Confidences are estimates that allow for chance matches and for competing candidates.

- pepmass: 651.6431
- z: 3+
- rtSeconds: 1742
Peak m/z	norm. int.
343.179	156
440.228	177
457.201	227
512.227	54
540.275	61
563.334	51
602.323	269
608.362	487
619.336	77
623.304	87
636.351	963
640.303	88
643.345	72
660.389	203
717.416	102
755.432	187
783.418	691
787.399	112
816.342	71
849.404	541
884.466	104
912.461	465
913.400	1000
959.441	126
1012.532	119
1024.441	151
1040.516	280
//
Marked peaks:
540.275  y4
816.342  y6 +EM(+15.99)
913.400  y7 +P
457.201  y7^2+
343.179  b3 +REG
440.228  b4 +P
636.351  b6 +PV
783.418  b7 +F
912.461  b8 +E
1040.516  b9 +Q
623.304  y5-CH4SO
849.404  y7-CH4SO
1024.441  y8-NH3
512.227  y8-H2O^2+
884.466  a8
1012.532  a9
Proposed sequence: REGPPVFEQPEM(+15.99)TYEK
Posterior probability: 0.95
Not ruled out: none
Modified residues: oxidation on M12
Elemental formula: C86H129N21O29S
Calculated mass: 1951.8986 Da
Error: +4.5 ppm
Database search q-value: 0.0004
Observed mass: 1951.907 Da
Residues the ladder does not order: R1-G3, P5-V6, E11-M12, T13-K16

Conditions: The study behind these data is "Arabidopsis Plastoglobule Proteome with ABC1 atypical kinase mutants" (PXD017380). The sample material stems from Arabidopsis thaliana. The enzyme used for digestion was trypsin. Recorded on Q Exactive.